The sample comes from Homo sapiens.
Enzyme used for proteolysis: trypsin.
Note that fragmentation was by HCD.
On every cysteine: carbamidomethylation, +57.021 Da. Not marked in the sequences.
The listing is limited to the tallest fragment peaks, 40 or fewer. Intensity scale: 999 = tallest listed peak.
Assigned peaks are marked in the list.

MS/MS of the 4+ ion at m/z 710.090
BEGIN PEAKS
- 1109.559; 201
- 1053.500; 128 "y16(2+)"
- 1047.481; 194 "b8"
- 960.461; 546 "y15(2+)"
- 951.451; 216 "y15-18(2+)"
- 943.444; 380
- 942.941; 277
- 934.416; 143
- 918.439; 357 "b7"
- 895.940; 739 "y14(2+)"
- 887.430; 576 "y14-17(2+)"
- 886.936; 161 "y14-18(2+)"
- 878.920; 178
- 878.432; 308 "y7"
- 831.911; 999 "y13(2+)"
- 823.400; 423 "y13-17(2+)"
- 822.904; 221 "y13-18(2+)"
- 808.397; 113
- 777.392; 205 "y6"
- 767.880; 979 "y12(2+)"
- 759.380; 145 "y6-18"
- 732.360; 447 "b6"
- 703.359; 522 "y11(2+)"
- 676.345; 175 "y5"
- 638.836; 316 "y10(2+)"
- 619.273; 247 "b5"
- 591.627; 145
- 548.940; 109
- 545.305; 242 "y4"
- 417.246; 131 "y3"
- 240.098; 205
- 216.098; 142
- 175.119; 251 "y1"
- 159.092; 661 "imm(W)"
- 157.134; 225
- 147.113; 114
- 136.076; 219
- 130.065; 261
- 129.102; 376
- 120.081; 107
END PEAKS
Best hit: IKDM(ox)DLWEQQEEERITTMQLER - 98%
Modifications: oxidation on M4
Monoisotopic mass: 2836.3371 Da
Bond coverage: 14 of 21
From protein: Eukaryotic translation initiation factor 3 subunit A (EIF3A, Q14152)
Position in protein: 719-740
Species: Homo sapiens